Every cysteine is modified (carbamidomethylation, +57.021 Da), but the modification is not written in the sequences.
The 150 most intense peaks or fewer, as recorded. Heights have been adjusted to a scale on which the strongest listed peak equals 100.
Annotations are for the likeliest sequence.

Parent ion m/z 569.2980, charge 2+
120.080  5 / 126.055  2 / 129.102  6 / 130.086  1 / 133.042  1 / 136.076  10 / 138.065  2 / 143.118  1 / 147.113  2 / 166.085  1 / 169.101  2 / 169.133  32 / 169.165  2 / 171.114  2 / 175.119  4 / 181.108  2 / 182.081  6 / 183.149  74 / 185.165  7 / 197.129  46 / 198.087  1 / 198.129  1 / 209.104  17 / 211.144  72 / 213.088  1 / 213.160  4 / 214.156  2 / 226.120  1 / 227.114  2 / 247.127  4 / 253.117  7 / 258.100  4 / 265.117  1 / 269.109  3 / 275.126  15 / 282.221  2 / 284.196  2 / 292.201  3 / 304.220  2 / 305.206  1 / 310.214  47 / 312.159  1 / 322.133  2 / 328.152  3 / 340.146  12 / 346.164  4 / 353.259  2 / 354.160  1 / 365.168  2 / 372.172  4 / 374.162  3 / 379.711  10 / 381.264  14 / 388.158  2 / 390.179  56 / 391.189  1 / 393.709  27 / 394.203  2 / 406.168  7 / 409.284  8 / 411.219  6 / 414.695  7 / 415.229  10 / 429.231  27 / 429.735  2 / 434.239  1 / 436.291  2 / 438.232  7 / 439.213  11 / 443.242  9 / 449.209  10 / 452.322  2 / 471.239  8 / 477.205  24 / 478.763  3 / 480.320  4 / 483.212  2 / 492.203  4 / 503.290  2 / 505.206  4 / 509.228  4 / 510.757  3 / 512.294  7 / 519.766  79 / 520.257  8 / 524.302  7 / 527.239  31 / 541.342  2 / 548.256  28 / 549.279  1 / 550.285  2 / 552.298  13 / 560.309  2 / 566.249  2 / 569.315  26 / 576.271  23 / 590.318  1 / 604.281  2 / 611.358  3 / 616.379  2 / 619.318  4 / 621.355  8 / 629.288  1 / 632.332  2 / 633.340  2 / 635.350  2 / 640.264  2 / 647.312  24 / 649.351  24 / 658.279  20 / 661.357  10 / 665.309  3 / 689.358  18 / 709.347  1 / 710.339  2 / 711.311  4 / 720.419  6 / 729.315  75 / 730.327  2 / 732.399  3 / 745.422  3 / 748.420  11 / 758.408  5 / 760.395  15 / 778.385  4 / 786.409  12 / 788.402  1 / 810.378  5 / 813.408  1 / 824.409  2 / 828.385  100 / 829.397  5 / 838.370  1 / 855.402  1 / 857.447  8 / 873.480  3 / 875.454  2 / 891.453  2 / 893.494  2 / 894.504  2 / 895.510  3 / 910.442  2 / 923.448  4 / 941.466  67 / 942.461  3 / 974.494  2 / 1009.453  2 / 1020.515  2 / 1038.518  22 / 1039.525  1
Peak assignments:
136.076,immonium Y
143.118,int(VA-CO)
169.133,a2
171.114,int(VA)
181.108,int(HA-CO)
182.081,y1
183.149,int(PL-CO)
185.165,int(LV-CO)
197.129,b2
209.104,int(HA)
211.144,int(PL)
213.160,int(LV)
253.117,y2
269.109,int(MH)
275.126,int(HH)
282.221,a3
284.196,int(LVA)
292.201,b3-H2O
310.214,b3
340.146,int(AMH)
346.164,int(HHA)
365.168,y6(2+)
390.179,y3
406.168,int(MHH)
409.284,b4
414.695,y7(2+)
434.239,b8-H2O(2+)
439.213,int(VAMH)
443.242,b8(2+)
452.322,a5
471.239,y8(2+)
477.205,int(AMHH)
478.763,b9(2+)
480.320,b5
509.228,y4-H2O
512.294,int(PLVAM)
519.766,y9(2+)
527.239,y4
611.358,b6
649.351,int(PLVAMH)
658.279,y5
729.315,y6
748.420,b7
828.385,y7
941.466,y8
942.461,y8 M+1
1038.518,y9
1039.525,y9 M+1
Peptide matches:
- VPLVAMHHAY | 0.99
PTMs: none
Molecular formula: C53H80N14O12S
Calculated monoisotopic mass: 1136.5801 Da
Error: +1.2 ppm
Backbone bonds with an ion: 9 of 9
Protein match: Sarcosine dehydrogenase, mitochondrial (Sardh, Q99LB7)
Position in protein: 287-296
Protein's organism: Mus musculus
Precursor neutral mass: 1136.581 Da
Order taken from the database: none

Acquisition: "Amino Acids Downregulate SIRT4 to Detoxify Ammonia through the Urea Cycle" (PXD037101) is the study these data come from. Species of origin: Mus musculus. Recorded for this sample: material: liver; extract: carbamyl-lysine peptide immunoenrichment. Proteolysis was carried out with trypsin. The instrument in this experiment was Orbitrap Fusion Lumos; ions were fragmented by HCD.